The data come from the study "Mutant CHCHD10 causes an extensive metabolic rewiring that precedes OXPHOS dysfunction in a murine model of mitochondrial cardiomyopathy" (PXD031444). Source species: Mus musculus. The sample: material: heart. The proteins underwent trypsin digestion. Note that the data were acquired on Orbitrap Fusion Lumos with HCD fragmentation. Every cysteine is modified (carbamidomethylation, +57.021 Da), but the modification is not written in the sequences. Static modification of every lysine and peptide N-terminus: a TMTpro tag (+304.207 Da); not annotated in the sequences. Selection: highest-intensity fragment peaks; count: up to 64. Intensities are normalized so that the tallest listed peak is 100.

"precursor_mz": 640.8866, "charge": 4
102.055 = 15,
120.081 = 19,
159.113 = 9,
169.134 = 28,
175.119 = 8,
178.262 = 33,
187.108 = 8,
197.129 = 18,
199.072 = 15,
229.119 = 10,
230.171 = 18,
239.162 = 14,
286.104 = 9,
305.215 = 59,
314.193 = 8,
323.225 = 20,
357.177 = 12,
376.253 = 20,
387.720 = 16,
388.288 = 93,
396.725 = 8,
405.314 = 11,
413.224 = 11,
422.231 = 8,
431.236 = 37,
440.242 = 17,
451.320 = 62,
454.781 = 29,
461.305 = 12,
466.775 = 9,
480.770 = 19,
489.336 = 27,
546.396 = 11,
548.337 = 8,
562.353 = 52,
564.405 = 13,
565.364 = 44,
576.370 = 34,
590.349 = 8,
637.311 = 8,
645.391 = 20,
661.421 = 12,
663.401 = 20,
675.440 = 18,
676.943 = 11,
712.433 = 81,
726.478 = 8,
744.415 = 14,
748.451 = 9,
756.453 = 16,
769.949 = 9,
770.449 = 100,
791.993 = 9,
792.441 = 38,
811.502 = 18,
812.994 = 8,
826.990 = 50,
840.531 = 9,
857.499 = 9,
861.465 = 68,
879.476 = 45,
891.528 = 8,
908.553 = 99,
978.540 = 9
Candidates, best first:
* ALSSESVEKLPVFNK, secure
Mass error: +3.1 ppm | Matched intensity: 68% | Bonds covered: 13 of 14 | Protein's organism: Mus musculus | Neutral mass: 2559.517 Da | Order not shown by the fragments: E8-K9
Explained peaks:
y1 451.320
y2 565.364
y3 712.433
y4 811.502
y5 908.553
y5(2+) 454.781
y8(2+) 791.993
b1 376.253
b2 489.336
b3 576.370
b4 663.401
b5 792.441
b6 879.476
b7 978.540
b9(2+) 770.449
b10(2+) 826.990
y2-NH3 548.337
y5-NH3 891.528
b4-H2O 645.391
b6-H2O 861.465
internal SV-CO 159.113
internal PV-CO 169.134
internal SV 187.108
internal PV 197.129
internal VE 229.119
internal KL 546.396
internal EK 562.353
internal VEK 661.421
internal EKL 675.440
internal SVEK 748.451
immonium E 102.055
immonium F 120.081
intact tag 305.215